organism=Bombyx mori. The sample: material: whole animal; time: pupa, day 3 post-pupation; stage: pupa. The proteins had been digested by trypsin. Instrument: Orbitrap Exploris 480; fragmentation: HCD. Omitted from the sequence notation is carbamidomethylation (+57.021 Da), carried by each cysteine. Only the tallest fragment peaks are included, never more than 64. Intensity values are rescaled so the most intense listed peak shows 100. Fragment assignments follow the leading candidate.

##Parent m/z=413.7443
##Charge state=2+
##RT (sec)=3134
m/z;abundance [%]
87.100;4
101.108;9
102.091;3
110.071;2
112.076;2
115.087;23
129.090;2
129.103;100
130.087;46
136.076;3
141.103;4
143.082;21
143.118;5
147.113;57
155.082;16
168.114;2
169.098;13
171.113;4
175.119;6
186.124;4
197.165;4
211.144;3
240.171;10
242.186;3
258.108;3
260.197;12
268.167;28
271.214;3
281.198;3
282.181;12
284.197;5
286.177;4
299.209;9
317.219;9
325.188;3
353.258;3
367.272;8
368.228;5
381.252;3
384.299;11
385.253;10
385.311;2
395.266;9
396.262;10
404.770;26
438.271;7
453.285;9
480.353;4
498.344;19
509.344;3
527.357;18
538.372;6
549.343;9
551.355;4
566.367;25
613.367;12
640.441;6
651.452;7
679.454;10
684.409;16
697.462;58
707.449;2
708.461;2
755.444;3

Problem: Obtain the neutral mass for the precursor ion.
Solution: 825.474 Da, calculated as (m/z − 1.00728) × 2.

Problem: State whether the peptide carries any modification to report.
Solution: No modification to report.

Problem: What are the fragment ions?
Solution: 115.09 = a2 | 143.08 = b2 | 175.12 = y1 | 186.12 = a3 | 368.23 = y3-NH3 | 385.25 = y3 | 498.34 = y4 | 613.37 = y5 | 684.41 = y6 | 755.44 = y7

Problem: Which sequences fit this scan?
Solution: AAADLPLR
Est. probability: 99%

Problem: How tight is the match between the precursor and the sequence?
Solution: Expected m/z 413.7427; deviation +3.9 ppm.

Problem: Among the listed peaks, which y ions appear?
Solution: y1, y3, y4, y5, y6 and y7.